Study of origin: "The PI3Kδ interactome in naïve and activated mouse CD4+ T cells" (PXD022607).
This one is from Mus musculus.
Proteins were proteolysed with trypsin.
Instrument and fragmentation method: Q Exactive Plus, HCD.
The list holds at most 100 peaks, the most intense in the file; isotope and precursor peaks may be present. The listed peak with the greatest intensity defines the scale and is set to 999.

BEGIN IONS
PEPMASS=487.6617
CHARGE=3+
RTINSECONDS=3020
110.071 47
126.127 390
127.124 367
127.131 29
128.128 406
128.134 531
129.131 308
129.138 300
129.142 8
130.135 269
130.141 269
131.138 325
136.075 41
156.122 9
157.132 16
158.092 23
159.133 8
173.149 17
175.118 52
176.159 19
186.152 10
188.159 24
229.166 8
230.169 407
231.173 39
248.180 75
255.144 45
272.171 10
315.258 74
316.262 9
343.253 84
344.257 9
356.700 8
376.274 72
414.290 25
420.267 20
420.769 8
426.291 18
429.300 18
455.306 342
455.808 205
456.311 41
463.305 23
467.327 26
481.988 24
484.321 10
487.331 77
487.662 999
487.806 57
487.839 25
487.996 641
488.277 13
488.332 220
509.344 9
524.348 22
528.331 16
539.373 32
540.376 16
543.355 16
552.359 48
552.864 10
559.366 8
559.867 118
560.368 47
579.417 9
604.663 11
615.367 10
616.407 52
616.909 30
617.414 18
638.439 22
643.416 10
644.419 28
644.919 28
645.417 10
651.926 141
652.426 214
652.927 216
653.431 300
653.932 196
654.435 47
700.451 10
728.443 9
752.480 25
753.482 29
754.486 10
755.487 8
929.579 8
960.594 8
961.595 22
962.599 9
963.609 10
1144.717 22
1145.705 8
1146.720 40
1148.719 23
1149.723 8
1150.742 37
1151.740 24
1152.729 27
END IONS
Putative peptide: (+229.16)-IANSLK(+229.16)K(+229.16) [confident, 98%]
Molecular formula: C58[13C]12H124N13[15N]3O16 | Intensity explained: 67% | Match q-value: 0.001 | Source protein: GTPase IMAP family member 8 (Gimap8, Q75N62) | Position in protein: 657-663 | Neutral mass: 1459.963 Da
Labelled peaks: [(126.127, "reporter"), (127.124, "reporter"), (127.131, "reporter"), (128.128, "reporter"), (128.134, "reporter"), (129.131, "reporter"), (129.138, "reporter"), (129.142, "reporter"), (130.135, "reporter"), (130.141, "reporter"), (131.138, "reporter"), (230.169, "intact tag"), (231.173, "intact tag isotope"), (315.258, "a_1"), (316.262, "a_1 isotope"), (343.253, "b_1"), (344.257, "b_1 isotope"), (376.274, "y_1"), (414.290, "b_2"), (467.327, "y_4^2"), (481.988, "precursor-17^3"), (487.662, "precursor^3"), (487.996, "precursor^3 isotope"), (488.332, "precursor^3 2nd isotope"), (524.348, "y_5^2"), (528.331, "b_3"), (543.355, "b_6^2"), (559.867, "y_6^2"), (560.368, "y_6^2 isotope"), (615.367, "b_4"), (700.451, "a_5"), (728.443, "b_5")]